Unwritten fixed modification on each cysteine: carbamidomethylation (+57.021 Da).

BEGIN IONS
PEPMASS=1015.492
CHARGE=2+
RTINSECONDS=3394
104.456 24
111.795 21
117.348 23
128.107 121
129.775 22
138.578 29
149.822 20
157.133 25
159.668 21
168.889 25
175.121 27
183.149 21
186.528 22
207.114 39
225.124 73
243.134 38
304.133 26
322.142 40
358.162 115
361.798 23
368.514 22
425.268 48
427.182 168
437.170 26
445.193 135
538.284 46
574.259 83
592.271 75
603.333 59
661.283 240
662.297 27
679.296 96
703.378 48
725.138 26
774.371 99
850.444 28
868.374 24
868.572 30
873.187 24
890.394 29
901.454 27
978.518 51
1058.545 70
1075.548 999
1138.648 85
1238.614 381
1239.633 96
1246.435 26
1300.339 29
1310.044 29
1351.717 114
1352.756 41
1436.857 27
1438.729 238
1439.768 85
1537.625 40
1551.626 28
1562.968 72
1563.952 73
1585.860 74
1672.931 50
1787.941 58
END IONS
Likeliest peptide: [+42.0106]-LSDSFSLYPQFMFHLR
Match confidence: near certain
Mods: acetylation on the N-terminus | Molecular formula: C96H136N22O25S | Calculated mass: 2028.9768 Da | Matched intensity: 70% | Bonds covered: 11 of 15 | Protein's organism: Homo sapiens | Observed mass: 2028.969 Da
Fragment annotation: 175.121 (y1), 425.268 (y3), 703.378 (y5), 850.444 (y6), 1075.548 (y8), 538.284 (y8++), 1238.614 (y9), 1351.717 (y10), 1438.729 (y11), 243.134 (b2), 358.162 (b3), 445.193 (b4), 592.271 (b5), 679.296 (b6), 1058.545 (y8-NH3), 225.124 (b2-H2O), 427.182 (b4-H2O), 574.259 (b5-H2O), 661.283 (b6-H2O), 774.371 (b7-H2O), 128.107 (a1), 304.133 (internal-SFS-H2O), 322.142 (internal-SFS), 437.170 (internal-SDSF)

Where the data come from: The sample comes from Homo sapiens. The enzyme used for digestion was trypsin. These are HCD spectra.